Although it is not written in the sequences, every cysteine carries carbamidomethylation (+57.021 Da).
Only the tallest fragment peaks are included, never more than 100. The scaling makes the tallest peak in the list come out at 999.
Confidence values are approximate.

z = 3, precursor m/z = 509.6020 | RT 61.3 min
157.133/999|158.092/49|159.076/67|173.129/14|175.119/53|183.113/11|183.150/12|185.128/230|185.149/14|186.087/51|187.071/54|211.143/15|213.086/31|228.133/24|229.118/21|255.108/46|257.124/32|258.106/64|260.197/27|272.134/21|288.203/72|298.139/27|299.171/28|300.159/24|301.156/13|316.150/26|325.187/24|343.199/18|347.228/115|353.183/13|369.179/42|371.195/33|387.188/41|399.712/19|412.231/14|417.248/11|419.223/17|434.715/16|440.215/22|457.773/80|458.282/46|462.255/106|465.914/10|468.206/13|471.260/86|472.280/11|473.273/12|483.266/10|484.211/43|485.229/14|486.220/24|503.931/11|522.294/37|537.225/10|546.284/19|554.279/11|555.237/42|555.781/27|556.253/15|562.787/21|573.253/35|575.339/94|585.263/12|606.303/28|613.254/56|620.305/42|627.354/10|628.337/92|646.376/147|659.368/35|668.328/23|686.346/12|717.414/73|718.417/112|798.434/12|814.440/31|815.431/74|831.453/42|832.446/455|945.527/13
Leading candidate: DRPDEVRLEELR - 99%
Mods: none | Monoisotopic mass: 1525.7849 Da | Error: -0.5 ppm | Intensity explained: 19% | Cleavages seen: 9 of 11 | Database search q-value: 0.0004 | Protein: Chromosome partition protein Smc (smc, Q1LNG7) | Residues: 430-441 | Taxon: Cupriavidus metallidurans | Precursor neutral mass: 1525.784 Da | Cleavage: one end was not made by the enzyme
Fragment annotation:
y1-NH3+ 158.092
y1+ 175.119
b2-NH3+ 255.108
b2+ 272.134
y2+ 288.203
y3+ 417.248
y10+++ 419.223
b7++ 434.715
y7++ 457.773
y11+++ 471.260
b4+ 484.211
p-NH3+++ 503.931
y8++ 522.294
y4+ 546.284
b9++ 555.781
a5+ 585.263
b5+ 613.254
b10++ 620.305
y10++ 628.337
y5+ 659.368
b11-NH3++ 668.328
y6-NH3+ 798.434

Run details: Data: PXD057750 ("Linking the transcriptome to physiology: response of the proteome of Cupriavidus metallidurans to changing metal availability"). Sample from Cupriavidus metallidurans CH34. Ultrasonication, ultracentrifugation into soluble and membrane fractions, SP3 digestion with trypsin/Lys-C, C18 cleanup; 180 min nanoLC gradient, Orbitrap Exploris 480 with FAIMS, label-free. The sample: medium: Tris-buffered mineral salt medium with sodium gluconate. The proteins had been digested by trypsin. Spectra were recorded on Orbitrap Exploris 480 using HCD fragmentation.